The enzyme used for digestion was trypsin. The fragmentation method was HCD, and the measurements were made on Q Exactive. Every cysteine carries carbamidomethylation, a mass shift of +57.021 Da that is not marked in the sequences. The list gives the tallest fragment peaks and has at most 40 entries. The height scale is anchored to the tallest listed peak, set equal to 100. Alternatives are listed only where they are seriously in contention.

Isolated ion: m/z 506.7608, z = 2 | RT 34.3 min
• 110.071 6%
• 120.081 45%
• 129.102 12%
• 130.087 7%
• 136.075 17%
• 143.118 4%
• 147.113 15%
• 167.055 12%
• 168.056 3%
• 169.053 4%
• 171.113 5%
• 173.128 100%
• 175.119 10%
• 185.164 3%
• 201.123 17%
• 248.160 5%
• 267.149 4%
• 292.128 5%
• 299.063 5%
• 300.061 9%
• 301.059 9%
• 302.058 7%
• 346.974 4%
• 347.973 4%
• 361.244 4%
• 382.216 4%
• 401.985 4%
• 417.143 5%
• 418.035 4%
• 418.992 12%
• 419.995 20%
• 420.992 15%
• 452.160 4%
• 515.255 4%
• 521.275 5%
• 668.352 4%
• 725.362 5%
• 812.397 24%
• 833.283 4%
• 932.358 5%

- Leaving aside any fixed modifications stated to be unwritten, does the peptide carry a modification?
  No modifications to list.

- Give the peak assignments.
  y1 = 147.113 | y2 = 248.160 | y3 = 361.244 | y4 = 521.275 | y6 = 725.362 | y7 = 812.397 | b2 = 201.123 | y1-H2O = 129.102 | y1-NH3 = 130.087 | a2 = 173.128 | SGF internal = 292.128 | SGFC internal = 452.160 | imm F = 120.081

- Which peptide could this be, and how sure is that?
  SLSGFCLTK
Estimated probability: 99%

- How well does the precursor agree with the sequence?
  The computed m/z is 506.7602; the error is therefore +1.1 ppm.